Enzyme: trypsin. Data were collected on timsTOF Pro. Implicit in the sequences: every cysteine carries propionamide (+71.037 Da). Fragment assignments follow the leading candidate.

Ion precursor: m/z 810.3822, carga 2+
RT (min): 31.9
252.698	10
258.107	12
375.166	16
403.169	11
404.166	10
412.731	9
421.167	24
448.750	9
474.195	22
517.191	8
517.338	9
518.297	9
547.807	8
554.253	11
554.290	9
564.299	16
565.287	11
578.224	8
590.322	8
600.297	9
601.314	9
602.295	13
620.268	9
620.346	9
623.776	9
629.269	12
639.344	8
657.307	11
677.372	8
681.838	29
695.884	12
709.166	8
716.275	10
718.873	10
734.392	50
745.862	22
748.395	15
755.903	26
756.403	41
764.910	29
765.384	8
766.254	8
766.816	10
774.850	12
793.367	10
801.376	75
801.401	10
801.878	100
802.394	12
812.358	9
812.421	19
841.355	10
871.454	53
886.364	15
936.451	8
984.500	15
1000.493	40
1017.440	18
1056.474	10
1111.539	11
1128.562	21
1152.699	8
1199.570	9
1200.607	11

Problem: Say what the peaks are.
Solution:
* 258.107 = b2
* 403.169 = b3-H2O
* 421.167 = b3
* 474.195 = b4-H2O
* 564.299 = y4
* 600.297 = y10(2+)
* 620.268 = b5
* 677.372 = y5
* 681.838 = y11(2+)
* 734.392 = y6
* 745.862 = y12(2+)
* 801.376 = prec-H2O(2+)
* 801.878 = prec-NH3(2+)
* 871.454 = y7
* 886.364 = b7
* 1000.493 = y8
* 1056.474 = b9
* 1111.539 = y9-NH3
* 1128.562 = y9
* 1199.570 = y10

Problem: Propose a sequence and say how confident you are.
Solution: EQYAQEHGLNFQR
Confidence: high

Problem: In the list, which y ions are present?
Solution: y4, y5, y6, y7, y8, y9, y10, y11 and y12.

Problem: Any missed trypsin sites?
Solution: Count: 0.

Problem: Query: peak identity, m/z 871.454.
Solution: m/z 871.454 is y7: the last 7 residues (HGLNFQR), charge 1+.

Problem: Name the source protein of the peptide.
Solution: Phosphomevalonate kinase (PMVK, Q15126), residues 49 to 61.